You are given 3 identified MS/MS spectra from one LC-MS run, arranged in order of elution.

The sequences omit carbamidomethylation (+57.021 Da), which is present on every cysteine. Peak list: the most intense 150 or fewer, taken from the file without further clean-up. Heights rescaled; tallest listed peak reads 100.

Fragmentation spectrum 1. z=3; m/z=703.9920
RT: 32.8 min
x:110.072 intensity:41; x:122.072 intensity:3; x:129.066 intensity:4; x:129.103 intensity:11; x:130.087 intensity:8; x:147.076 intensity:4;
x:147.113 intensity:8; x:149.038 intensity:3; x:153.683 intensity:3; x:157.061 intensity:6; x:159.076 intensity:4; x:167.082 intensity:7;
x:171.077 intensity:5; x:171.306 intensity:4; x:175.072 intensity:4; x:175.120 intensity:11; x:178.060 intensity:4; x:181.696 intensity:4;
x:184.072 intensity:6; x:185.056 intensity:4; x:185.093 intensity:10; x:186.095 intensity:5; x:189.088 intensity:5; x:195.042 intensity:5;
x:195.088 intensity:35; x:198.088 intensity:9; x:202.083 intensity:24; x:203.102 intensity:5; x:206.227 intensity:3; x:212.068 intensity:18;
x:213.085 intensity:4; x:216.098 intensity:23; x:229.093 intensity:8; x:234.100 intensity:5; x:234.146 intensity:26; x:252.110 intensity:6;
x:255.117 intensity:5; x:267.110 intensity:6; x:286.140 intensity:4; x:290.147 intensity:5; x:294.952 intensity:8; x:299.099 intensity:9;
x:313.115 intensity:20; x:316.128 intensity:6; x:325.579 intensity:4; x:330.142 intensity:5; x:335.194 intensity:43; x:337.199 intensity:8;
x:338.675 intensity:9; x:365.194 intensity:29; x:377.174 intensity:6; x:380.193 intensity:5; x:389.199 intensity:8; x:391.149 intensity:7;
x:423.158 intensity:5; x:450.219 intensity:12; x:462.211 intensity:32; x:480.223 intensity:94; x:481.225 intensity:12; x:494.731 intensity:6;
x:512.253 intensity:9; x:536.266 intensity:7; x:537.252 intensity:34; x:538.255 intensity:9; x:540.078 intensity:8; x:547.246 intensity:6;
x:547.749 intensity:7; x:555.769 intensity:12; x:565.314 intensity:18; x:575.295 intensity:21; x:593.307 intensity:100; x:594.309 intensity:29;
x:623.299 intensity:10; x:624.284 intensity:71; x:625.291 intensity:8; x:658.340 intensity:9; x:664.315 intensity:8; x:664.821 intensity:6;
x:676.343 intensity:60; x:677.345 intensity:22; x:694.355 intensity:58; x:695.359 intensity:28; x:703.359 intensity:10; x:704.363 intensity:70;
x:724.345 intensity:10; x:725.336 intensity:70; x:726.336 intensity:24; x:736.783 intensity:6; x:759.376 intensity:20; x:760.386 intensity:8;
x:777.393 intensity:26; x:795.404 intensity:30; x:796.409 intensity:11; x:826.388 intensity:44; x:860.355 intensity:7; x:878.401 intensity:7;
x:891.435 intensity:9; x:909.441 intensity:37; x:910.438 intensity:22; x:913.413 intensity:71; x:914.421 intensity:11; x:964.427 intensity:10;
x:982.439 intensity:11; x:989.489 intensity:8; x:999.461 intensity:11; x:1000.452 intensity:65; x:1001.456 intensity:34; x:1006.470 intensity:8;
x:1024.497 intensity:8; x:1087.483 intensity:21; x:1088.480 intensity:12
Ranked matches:
#1 HGGLDLTTNNSSSTTSSN(deam)TSK | almost certain, 99%
Modifications: deamidation on N18
Error: +4.0 ppm
Source protein: Forkhead box protein P2 (FOXP2, O15409)
What each peak is:
immonium H 110.07
y1-H2O 129.10
y1-NH3 130.09
internal SS-CO 147.08
y1 147.11
internal SS-H2O 157.06
internal ST-H2O 171.08
internal SS 175.07
internal NS-H2O 184.07
internal TT-H2O 185.09
internal ST 189.09
b2 195.09
internal TN-H2O 198.09
internal NS 202.08
internal TT 203.10
internal TN 216.10
internal NN 229.09
b3-H2O 234.10
y2 234.15
b3 252.11
internal GLD 286.14
internal NNS 316.13
internal TNN 330.14
y3 335.19
a4 337.20
b7-H2O(2+) 338.68
b4 365.19
b8-H2O(2+) 389.20
internal TSSN(deam) 391.15
y4 450.22
b5-H2O 462.21
b5 480.22
b5 M+1 481.23
b10(2+) 512.25
y5 537.25
y5 M+1 538.26
b11-NH3(2+) 547.25
b11-NH3(2+) M+1 547.75
b11(2+) 555.77
a6 565.31
b6-H2O 575.30
b6 593.31
b6 M+1 594.31
y6 624.28
y6 M+1 625.29
b7-H2O 676.34
b7-H2O M+1 677.35
b7 694.36
b7 M+1 695.36
y7 725.34
y7 M+1 726.34
b8-H2O 777.39
b8 795.40
b8 M+1 796.41
y8 826.39
b9-H2O 891.44
b9 909.44
b9 M+1 910.44
y9 913.41
y9 M+1 914.42
b20(2+) 982.44
y10 1000.45
y10 M+1 1001.46
b10-NH3 1006.47
y11 1087.48
y11 M+1 1088.48

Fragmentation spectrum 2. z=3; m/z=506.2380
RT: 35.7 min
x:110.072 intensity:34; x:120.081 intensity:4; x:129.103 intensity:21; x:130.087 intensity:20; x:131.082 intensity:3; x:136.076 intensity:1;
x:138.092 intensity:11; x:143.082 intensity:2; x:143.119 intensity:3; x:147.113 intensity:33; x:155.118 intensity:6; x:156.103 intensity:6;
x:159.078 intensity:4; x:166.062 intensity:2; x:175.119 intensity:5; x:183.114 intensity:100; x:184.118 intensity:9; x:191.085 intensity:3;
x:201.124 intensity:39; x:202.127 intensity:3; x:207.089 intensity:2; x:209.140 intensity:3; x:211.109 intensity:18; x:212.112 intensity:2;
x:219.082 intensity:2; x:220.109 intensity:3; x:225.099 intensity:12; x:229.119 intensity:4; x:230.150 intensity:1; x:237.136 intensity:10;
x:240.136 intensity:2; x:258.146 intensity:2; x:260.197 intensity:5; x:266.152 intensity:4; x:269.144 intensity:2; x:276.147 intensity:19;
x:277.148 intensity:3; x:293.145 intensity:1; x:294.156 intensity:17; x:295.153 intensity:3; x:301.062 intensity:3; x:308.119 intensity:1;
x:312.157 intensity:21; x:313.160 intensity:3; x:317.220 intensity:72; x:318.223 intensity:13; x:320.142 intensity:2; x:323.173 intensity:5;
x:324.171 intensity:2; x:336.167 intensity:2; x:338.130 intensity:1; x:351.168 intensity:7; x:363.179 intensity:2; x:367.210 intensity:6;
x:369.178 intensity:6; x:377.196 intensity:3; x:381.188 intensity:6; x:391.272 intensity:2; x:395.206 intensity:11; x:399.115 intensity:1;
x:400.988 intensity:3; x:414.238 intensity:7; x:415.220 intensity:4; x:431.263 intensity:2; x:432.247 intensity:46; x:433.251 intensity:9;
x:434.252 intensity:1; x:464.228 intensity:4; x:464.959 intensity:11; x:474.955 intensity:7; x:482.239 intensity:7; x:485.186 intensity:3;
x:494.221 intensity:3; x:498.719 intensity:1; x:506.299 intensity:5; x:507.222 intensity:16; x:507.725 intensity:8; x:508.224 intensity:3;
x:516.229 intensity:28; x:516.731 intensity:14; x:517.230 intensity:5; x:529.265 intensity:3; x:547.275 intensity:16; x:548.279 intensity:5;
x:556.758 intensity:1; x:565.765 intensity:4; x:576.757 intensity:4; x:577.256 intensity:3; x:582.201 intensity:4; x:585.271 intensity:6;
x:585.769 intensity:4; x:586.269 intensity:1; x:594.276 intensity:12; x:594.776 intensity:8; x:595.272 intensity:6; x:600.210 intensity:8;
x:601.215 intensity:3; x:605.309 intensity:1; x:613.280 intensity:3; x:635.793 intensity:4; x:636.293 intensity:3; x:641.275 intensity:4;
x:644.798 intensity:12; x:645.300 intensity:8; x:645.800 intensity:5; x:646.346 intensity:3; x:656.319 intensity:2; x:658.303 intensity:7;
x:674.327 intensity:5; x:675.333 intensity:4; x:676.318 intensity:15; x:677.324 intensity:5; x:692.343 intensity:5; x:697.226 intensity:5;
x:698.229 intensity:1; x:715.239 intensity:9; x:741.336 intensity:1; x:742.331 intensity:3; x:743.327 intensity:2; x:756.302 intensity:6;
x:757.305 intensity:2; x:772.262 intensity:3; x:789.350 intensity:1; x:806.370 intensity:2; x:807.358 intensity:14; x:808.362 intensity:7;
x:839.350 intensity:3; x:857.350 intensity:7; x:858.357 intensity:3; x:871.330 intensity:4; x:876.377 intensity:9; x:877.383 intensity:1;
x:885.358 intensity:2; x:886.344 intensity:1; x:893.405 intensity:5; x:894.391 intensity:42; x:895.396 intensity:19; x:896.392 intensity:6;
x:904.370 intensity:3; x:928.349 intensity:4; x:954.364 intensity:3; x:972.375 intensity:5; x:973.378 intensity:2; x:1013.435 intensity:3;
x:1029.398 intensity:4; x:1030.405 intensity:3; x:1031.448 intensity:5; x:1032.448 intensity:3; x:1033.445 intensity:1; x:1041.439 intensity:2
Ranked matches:
#1 EVTGVHSMEDN(deam)GIK | almost certain, 99%
Modifications: deamidation on N11
Error: +3.1 ppm
Source protein: Forkhead box protein P2 (FOXP2, O15409)
What each peak is:
immonium H 110.07
y1-H2O 129.10
y1-NH3 130.09
internal TG-CO 131.08
y1 147.11
internal TG 159.08
internal SM-CO 191.09
a2 201.12
a2 M+1 202.13
internal HS-H2O 207.09
internal VH-CO 209.14
b2-H2O 211.11
b2-H2O M+1 212.11
internal SM 219.08
internal HS 225.10
b2 229.12
internal VH 237.14
internal VTG-H2O 240.14
internal VTG 258.15
y2 260.20
internal GVH 294.16
y3 317.22
y3 M+1 318.22
internal VHS 324.17
b4-H2O 369.18
internal GVHS 381.19
internal TGVH 395.21
y4-H2O 414.24
y4-NH3 415.22
y4 432.25
y4 M+1 433.25
y4 M+2 434.25
internal HSME 485.19
y9(2+) 516.23
y9(2+) M+1 516.73
y9(2+) M+2 517.23
y5-H2O 529.27
y5 547.28
y5 M+1 548.28
y10-H2O(2+) 556.76
y10(2+) 565.77
y11-H2O(2+) 585.27
y11-H2O(2+) M+1 585.77
y11-H2O(2+) M+2 586.27
y11(2+) 594.28
y11(2+) M+1 594.78
y11(2+) M+2 595.27
b6-H2O 605.31
y12-H2O(2+) 635.79
y12-H2O(2+) M+1 636.29
y12(2+) 644.80
y12(2+) M+1 645.30
y12(2+) M+2 645.80
y6-H2O 658.30
y6 676.32
y6 M+1 677.32
b7-H2O 692.34
y7-H2O 789.35
y7 807.36
y7 M+1 808.36
y8-H2O 876.38
y8-H2O M+1 877.38
y8 894.39
y8 M+1 895.40
y8 M+2 896.39
y9-H2O 1013.44
y9 1031.45
y9 M+1 1032.45
y9 M+2 1033.45

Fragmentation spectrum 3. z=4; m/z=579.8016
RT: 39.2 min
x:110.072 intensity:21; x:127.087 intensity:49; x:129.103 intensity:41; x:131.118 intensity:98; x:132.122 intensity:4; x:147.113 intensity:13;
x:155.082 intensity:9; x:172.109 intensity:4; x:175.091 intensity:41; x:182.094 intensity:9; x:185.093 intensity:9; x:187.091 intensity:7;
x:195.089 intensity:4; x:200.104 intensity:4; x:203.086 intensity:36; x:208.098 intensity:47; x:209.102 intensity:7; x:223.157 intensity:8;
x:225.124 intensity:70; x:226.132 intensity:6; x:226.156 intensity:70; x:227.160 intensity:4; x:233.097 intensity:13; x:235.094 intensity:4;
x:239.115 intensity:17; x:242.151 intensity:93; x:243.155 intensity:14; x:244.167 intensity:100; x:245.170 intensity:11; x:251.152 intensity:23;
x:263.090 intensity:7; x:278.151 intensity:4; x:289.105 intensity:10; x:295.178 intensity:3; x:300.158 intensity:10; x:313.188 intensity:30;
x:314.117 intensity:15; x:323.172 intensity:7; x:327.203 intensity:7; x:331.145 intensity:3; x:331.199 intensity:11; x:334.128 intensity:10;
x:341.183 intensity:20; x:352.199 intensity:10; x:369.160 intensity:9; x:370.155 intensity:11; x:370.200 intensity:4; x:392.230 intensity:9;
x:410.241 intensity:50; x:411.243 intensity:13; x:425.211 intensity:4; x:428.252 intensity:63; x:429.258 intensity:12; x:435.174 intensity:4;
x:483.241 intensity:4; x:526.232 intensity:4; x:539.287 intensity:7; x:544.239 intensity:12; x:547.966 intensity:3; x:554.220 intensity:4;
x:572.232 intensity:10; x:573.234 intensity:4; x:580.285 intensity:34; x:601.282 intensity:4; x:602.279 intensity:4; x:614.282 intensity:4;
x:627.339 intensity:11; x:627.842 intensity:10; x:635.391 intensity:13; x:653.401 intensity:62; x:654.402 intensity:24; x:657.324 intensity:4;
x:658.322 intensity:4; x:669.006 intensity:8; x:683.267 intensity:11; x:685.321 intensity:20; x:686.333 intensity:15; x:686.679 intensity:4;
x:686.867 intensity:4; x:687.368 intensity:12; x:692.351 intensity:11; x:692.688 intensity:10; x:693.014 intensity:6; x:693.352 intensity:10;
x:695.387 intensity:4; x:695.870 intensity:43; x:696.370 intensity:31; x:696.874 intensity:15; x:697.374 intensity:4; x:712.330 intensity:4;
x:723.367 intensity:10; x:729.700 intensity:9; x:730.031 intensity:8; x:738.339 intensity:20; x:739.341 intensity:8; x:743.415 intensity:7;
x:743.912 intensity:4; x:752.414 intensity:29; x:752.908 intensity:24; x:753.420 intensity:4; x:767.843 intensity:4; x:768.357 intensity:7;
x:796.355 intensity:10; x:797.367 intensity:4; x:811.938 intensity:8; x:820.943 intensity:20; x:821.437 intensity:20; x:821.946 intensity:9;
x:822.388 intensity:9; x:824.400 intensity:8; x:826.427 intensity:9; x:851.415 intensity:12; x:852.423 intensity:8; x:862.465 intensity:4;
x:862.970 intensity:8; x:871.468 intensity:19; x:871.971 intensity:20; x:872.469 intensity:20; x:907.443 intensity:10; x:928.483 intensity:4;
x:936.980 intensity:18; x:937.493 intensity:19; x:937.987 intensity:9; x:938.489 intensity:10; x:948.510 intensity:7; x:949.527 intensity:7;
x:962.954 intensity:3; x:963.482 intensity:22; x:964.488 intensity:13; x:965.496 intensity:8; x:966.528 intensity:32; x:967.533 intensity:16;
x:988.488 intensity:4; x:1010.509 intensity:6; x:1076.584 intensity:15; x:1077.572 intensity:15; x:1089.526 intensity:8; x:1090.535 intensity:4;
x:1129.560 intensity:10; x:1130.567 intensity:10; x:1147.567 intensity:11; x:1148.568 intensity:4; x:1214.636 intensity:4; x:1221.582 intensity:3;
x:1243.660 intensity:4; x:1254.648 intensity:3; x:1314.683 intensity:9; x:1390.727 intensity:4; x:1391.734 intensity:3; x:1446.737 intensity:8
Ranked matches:
#1 LQAMMTHLHMRPSEPKPSPK | almost certain, 99%
Modifications: none
Error: +3.1 ppm
Source protein: Forkhead box protein P2 (FOXP2, O15409)
What each peak is:
immonium H 110.07
y1-H2O 129.10
y1 147.11
internal QA-CO 172.11
internal AM-CO 175.09
internal PS 185.09
internal QA 200.10
internal AM 203.09
internal HL-CO 223.16
b2-NH3 225.12
y2-H2O 226.16
y2-H2O M+1 227.16
internal MT 233.10
internal MM-CO 235.09
internal TH 239.12
b2 242.15
b2 M+1 243.16
y2 244.17
y2 M+1 245.17
internal HL 251.15
internal MM 263.09
b3-H2O 295.18
b3 313.19
y6(2+) 327.20
internal QAM 331.15
y3 331.20
internal AMM 334.13
internal THL 352.20
internal MTH 370.16
y4-H2O 410.24
y4-H2O M+1 411.24
internal HMR 425.21
y4 428.25
y4 M+1 429.26
internal AMMT 435.17
b12(3+) 483.24
internal PSEPK 539.29
y11(2+) 627.34
y11(2+) M+1 627.84
y6-H2O 635.39
y6 653.40
y6 M+1 654.40
y12-H2O(2+) 686.87
y18(3+) 692.35
y18(3+) M+1 692.69
y12(2+) 695.87
y12(2+) M+1 696.37
y12(2+) M+2 696.87
y12(2+) M+3 697.37
y13(2+) 752.41
b7-NH3 796.36
y14-H2O(2+) 811.94
y14(2+) 820.94
y15-H2O(2+) 862.47
y15-H2O(2+) M+1 862.97
y15(2+) 871.47
y15(2+) M+1 871.97
y15(2+) M+2 872.47
y16(2+) 936.98
y9-H2O 948.51
y9 966.53
y9 M+1 967.53
y12 1390.73
y12 M+1 1391.73

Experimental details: Organism of origin: Homo sapiens. The digestion used trypsin. Which fragmentation method? HCD.